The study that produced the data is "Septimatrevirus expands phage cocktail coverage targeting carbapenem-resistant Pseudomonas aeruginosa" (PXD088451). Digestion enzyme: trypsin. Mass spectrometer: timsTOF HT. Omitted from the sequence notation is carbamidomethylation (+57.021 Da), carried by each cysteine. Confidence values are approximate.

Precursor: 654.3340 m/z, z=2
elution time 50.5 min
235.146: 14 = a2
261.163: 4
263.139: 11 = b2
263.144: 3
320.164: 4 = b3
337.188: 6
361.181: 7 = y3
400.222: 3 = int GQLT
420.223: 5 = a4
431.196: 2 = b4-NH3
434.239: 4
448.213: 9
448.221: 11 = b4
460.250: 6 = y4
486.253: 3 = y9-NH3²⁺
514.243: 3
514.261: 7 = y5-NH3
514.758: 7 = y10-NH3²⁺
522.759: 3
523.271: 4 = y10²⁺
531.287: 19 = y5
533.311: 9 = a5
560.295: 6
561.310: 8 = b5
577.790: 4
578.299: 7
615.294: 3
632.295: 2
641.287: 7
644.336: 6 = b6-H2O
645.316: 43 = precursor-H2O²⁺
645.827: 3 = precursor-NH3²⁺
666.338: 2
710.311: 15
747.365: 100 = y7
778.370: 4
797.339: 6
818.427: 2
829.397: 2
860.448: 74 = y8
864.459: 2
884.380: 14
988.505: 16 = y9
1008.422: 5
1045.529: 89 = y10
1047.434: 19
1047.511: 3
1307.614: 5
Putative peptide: YVGQLTDAVEGR
ID confidence: very high, 99%
Modified residues: none; Theoretical neutral mass: 1306.6517 Da; Share of listed intensity explained: 76%; Backbone bonds with an ion: 7 of 11; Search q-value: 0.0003; Precursor neutral mass: 1306.653 Da; Order not shown by the fragments: Y1-V2, T6-D7, E10-R12